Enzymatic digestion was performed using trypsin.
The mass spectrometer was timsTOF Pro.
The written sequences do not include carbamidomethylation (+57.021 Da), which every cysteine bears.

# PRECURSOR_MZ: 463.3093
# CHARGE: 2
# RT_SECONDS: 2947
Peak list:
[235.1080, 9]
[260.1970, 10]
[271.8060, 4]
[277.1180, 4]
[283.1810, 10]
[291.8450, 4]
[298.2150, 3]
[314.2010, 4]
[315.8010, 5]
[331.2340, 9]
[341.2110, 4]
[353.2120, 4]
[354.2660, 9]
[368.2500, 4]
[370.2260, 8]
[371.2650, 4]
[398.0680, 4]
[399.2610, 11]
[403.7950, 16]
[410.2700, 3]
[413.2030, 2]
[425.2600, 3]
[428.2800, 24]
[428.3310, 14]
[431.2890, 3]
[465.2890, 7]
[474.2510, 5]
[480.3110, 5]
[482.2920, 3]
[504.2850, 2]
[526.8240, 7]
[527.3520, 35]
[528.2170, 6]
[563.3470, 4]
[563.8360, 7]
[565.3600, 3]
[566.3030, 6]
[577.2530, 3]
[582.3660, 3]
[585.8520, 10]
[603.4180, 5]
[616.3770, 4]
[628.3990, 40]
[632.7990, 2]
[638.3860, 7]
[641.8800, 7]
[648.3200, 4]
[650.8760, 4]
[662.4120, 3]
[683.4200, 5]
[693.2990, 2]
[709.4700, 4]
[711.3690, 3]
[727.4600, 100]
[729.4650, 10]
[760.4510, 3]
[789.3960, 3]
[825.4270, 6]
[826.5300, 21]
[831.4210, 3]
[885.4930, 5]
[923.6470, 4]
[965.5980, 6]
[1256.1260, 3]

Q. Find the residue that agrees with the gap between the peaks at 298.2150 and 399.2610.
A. Delta = 101.0460; match: threonine (T) (residue mass 101.0477).

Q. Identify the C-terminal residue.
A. Residue: lysine (K).

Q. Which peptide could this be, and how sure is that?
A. VVVTVPALK (prob. 99%)

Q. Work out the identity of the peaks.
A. 260.20 y2, 298.22 b3, 314.20 y3-NH3, 331.23 y3, 371.27 a4, 399.26 b4, 428.28 y4, 480.31 b5-H2O, 527.35 y5, 628.40 y6, 709.47 y7-H2O, 727.46 y7, 826.53 y8

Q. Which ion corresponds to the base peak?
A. m/z 727.4600 = y7; the last 7 residues (VTVPALK), charge 1+.